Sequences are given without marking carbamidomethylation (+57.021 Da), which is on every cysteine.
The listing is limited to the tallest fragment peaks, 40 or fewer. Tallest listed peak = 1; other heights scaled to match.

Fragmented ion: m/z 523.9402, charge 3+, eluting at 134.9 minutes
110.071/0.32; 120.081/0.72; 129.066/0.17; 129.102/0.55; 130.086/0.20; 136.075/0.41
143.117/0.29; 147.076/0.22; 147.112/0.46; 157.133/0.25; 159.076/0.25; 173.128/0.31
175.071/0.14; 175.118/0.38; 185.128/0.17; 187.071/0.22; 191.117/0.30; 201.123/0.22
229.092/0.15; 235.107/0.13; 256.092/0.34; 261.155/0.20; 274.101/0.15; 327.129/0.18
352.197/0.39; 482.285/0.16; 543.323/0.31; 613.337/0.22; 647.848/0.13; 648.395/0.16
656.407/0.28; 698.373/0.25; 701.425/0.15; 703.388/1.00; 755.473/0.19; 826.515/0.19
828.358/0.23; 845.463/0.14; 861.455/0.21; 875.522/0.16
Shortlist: {"SSTEAMHAVLGTPLR": 0.99}
PTMs: none
Calculated monoisotopic mass: 1568.7981 Da
Mass error: +0.4 ppm
Matched intensity: 24%
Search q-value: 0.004
Peak annotations:
| m/z | ion |
|---|---|
| 175.12 | y1 |
| 110.07 | immonium H |
| 543.32 | y5 |
| 656.41 | y6 |
| 698.37 | y13(2+) |
| 147.08 | a2 |
| 826.52 | y8 |
| 755.47 | y7 |
| 482.29 | y9(2+) |
| 175.07 | b2 |
| 647.85 | y12(2+) |

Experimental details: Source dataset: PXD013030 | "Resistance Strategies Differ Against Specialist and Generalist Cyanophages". Sample details: organism: Synechococcus; treatment: cyanophage infection. The digest was prepared with trypsin. Acquired on Q Exactive with HCD.